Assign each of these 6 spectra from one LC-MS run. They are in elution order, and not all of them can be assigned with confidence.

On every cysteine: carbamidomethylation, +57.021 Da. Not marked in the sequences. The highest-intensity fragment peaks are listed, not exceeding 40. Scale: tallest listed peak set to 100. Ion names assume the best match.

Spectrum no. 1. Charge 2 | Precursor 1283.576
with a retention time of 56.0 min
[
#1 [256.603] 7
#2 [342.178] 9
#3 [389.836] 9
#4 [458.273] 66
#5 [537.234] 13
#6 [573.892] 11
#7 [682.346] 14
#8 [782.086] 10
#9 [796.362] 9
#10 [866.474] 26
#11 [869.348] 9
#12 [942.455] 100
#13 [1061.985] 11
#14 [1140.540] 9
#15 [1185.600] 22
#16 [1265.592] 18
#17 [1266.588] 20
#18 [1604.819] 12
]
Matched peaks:
m/z 458.27: y4
m/z 866.47: y8
m/z 1140.54: y10 +CN
m/z 1061.99: y18^2+
m/z 869.35: b8
First choice: GTQGVHCEINVDDCNPPVDPVSR selected as M+1 60%

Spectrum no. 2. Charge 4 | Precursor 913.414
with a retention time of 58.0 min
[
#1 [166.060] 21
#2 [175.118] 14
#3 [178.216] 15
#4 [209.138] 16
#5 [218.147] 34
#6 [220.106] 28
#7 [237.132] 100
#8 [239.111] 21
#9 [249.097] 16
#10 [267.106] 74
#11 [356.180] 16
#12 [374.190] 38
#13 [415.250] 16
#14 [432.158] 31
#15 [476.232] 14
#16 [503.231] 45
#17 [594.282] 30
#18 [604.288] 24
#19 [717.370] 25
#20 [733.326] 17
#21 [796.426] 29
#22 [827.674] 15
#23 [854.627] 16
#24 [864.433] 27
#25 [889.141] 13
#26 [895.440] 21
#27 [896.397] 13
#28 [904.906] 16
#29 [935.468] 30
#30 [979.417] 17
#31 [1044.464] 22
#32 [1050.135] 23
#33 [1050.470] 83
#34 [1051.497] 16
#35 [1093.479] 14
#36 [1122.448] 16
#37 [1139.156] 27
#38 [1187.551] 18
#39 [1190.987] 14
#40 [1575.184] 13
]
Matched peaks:
m/z 218.15: y2 +AK
m/z 476.23: y4 +EE
m/z 604.29: y6 +GA
m/z 717.37: y7 +L
m/z 864.43: y8 +F
m/z 935.47: y9 +A
m/z 1187.55: y11 +HD
m/z 594.28: y11^2+
m/z 733.33: y13^2+ +YD
m/z 1190.99: y21^2+
m/z 1050.14: y28^3+
m/z 237.13: b2 +VH
m/z 374.19: b3 +H
m/z 503.23: b4 +E
m/z 1093.48: b19^2+
m/z 356.18: b3-18
m/z 209.14: a2
m/z 239.11: internal HE-28
m/z 249.10: internal HE-18
m/z 267.11: internal HE
m/z 1050.47: y28^3+ iso1
First choice: VHHEPQLSDKVHN[+0.9840]DAQSFDYDHDAFLGAEEAK 70%; alternatively VHHEPQLSDKVHNDAQ[+0.9840]SFDYDHDAFLGAEEAK 10%; alternatively VHHEPQ[+0.9840]LSDKVHNDAQSFDYDHDAFLGAEEAK 10%

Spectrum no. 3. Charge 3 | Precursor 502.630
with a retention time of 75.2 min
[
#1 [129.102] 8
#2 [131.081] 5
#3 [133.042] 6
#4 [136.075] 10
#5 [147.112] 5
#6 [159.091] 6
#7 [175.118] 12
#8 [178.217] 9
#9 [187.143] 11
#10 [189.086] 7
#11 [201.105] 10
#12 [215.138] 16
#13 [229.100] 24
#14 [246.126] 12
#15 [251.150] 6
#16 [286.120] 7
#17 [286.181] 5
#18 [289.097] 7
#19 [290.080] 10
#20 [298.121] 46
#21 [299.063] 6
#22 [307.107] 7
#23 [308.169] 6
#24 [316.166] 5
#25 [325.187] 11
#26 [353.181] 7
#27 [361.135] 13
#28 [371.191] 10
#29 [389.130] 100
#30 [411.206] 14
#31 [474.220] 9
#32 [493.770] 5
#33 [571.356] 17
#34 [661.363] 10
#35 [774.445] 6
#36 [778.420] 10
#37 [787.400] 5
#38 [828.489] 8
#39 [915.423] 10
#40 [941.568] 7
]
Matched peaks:
m/z 175.12: y1 +R
m/z 571.36: y5
m/z 286.18: y5^2+
m/z 828.49: y8 +GVT
m/z 941.57: y9 +L
m/z 131.08: a2
First choice: GTVGLHLGVTPSVIR 75%

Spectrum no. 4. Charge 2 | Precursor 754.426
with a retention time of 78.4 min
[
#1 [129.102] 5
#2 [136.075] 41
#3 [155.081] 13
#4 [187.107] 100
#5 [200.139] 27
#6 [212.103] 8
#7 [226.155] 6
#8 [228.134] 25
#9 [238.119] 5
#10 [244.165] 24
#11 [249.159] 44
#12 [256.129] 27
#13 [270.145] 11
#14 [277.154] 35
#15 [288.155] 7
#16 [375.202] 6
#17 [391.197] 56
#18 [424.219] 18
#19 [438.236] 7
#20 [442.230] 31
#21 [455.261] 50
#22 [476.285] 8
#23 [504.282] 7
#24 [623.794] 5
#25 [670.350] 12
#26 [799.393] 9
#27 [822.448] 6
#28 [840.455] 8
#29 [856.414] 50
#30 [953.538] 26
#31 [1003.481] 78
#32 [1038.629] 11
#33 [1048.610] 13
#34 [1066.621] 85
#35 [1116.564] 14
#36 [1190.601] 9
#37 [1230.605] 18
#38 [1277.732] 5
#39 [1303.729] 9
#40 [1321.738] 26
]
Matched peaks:
m/z 187.11: y2 +PA
m/z 288.16: y3 +T
m/z 442.23: y5 +PG
m/z 840.46: b9
m/z 953.54: b10 +L
m/z 1066.62: b11 +L
m/z 1321.74: b14 +PGT
m/z 270.15: y3-18
m/z 424.22: y5-18
m/z 822.45: b9-18
m/z 1048.61: b11-18
m/z 1303.73: b14-18
m/z 1038.63: a11
m/z 238.12: internal TGP-18
m/z 256.13: internal TGP
First choice: KGQGLTGPTLLPGTPA 90%

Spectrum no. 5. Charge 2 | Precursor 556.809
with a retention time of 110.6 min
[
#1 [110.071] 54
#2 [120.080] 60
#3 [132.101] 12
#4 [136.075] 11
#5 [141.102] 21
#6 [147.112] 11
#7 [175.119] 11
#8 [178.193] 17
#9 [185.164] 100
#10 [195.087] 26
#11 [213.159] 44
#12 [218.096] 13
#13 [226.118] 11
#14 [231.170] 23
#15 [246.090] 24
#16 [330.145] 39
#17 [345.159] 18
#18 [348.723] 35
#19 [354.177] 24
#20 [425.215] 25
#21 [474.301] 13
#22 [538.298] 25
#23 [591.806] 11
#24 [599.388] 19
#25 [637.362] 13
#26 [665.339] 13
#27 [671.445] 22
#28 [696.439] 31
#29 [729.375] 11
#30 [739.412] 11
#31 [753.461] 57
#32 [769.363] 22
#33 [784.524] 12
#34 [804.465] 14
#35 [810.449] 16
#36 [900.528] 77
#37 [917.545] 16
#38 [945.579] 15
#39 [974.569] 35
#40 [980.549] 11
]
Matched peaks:
m/z 132.10: y1 +I
m/z 231.17: y2 +V
m/z 246.09: b2 +NM
m/z 345.16: b3 +V
m/z 769.36: b7
m/z 213.16: y2-18
m/z 218.10: a2
First choice: NMVPQQALVI 80%

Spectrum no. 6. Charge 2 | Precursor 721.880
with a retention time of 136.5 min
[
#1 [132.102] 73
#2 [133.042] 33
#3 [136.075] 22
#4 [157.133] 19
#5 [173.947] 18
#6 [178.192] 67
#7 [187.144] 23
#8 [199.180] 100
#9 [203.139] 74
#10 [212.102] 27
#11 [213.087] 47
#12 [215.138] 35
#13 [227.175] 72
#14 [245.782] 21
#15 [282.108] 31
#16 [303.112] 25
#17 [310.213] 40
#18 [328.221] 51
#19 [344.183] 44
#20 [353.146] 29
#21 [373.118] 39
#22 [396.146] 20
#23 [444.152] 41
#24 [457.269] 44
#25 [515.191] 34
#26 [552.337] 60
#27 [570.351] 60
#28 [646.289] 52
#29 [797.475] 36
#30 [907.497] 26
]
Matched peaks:
m/z 132.10: y1 +I
m/z 203.14: y2 +A
m/z 646.29: y6
m/z 227.18: b2 +LI
m/z 328.22: b3 +T
m/z 570.35: b5 +IE
m/z 797.48: b7 +IN
m/z 310.21: b3-18
m/z 552.34: b5-18
m/z 199.18: a2
m/z 187.14: internal IT-28
m/z 212.10: internal NP
m/z 213.09: internal PD
m/z 215.14: internal IT
m/z 303.11: internal CAA
m/z 344.18: internal TIE
m/z 373.12: internal PDC
m/z 444.15: internal PDCA
m/z 457.27: internal ITIE
m/z 515.19: internal PDCAA
m/z 133.04: immonium C(cam)
First choice: LITIEINPDCAAI 99%

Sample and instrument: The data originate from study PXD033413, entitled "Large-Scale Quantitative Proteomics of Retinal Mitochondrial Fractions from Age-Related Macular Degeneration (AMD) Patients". Sample: Homo sapiens. Experimental condition: material: retinal pigment epithelium, organelle-enriched fraction; clinical group: early AMD (Minnesota Grading System stage 2). Digestion: trypsin. The instrument in this experiment was Orbitrap Fusion Lumos.